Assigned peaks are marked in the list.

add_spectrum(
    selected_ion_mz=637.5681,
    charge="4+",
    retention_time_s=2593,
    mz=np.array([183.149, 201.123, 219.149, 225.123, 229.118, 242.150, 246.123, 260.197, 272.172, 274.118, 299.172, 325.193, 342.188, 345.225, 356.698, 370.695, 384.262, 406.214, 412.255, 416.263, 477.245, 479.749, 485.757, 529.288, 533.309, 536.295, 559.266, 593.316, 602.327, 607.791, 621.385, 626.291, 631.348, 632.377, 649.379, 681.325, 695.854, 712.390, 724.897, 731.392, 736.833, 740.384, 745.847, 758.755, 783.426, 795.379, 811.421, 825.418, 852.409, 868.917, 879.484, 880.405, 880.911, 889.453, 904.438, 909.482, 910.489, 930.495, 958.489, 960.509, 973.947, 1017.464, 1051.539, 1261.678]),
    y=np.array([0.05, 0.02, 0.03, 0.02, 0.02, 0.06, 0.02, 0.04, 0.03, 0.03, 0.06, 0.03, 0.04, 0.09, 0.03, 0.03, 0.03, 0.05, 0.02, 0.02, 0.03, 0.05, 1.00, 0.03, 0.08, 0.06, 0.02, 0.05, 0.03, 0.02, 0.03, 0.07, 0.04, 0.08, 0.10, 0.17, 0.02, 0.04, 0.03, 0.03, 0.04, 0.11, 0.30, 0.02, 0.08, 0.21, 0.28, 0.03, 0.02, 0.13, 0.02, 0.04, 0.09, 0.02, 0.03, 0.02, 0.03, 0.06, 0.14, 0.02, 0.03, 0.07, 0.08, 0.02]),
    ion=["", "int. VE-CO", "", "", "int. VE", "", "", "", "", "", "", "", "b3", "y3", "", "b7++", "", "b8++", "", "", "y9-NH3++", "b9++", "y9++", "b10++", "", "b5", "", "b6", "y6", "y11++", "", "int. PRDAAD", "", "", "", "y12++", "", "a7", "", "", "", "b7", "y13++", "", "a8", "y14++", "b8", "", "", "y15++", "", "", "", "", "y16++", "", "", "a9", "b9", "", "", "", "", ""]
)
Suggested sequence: ARNPPGFAFVEFEDPRDAADAVR
Match probability: 99%
Calculated mass: 2546.2302 Da
Explained intensity: 68%
Cleavages seen: 12 of 22

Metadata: The analysed material came from Homo sapiens. The sample: run type: fraction series; material: cell lysate tryptic digest; method: 2D SCX-RP UHPLC-MS/MS, short gradients; fraction: SCX 100 mM salt step. Method used for fragmentation: HCD.